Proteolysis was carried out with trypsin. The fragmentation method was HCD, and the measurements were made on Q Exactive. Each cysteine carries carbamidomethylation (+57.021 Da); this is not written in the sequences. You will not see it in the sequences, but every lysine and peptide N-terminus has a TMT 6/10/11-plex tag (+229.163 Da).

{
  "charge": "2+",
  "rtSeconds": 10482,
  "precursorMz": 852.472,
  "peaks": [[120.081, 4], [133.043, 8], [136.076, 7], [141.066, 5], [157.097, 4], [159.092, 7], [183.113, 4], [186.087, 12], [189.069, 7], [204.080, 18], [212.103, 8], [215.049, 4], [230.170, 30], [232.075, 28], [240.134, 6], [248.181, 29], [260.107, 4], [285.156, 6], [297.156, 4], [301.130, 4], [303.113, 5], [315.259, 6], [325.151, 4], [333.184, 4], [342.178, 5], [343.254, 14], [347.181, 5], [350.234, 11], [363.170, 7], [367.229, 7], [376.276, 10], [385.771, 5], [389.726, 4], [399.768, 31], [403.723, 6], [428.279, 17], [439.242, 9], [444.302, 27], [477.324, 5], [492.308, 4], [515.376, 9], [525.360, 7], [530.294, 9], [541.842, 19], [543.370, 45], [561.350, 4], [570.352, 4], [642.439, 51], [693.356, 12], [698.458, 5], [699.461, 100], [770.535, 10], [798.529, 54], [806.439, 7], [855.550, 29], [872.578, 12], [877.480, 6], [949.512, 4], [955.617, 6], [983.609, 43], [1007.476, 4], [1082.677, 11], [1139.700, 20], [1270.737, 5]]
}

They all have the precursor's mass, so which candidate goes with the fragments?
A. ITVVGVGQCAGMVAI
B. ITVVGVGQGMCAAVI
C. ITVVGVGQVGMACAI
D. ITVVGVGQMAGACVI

C - ITVVGVGQVGMACAI. The b and y ion matches total 8 for A, 8 for B, 12 for C and 8 for D.

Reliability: high
Identified fragments: 133.043 (immonium C(cam)), 157.097 (internal-VG), 186.087 (internal-GQ), 189.069 (internal-GM), 204.080 (internal-AC-CO), 230.170 (intact tag), 232.075 (internal-AC), 260.107 (internal-GMA), 285.156 (internal-VGQ), 303.113 (internal-ACA), 315.259 (a1), 342.178 (internal-GVGQ), 343.254 (b1), 363.170 (y3), 444.302 (b2), 515.376 (a3), 525.360 (b3-H2O), 543.370 (b3), 642.439 (b4), 699.461 (b5), 770.535 (a6), 798.529 (b6), 855.550 (b7), 955.617 (a8), 983.609 (b8), 1082.677 (b9), 1139.700 (b10), 1270.737 (b11)